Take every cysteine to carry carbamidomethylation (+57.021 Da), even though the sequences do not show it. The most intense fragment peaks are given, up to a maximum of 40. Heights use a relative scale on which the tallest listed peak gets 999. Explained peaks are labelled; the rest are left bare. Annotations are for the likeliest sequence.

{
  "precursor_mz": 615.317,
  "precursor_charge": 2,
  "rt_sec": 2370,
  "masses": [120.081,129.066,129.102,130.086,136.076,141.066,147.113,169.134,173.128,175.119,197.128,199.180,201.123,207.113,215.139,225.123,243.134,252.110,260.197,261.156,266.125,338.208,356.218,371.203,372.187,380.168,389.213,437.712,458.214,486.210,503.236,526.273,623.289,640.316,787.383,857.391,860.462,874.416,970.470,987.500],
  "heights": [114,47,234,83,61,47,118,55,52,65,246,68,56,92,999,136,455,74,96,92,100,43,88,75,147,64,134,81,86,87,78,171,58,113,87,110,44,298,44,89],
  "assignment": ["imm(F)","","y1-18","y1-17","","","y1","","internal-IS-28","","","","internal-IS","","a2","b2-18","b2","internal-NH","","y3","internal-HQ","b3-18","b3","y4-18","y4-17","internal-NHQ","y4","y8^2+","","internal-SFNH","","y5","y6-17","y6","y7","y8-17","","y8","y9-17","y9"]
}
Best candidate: ELISFNHQGGK (0.99)
Mods: none; Chemical formula: C54H84N16O17; Calculated mass: 1228.6200 Da; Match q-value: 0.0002; Protein match: PASTA domain protein (TDE_1643, Q73M66); Residues: 291-301; Species: Treponema denticola; Measured neutral mass: 1228.619 Da; Order not fixed by the main ion series: E1-L2

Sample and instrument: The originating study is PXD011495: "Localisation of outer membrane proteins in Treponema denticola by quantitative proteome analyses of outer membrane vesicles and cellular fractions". Organism: Treponema denticola ATCC 35405. The sample: strain: ATCC 35405. Cleavage enzyme: trypsin. The instrument was Q Exactive.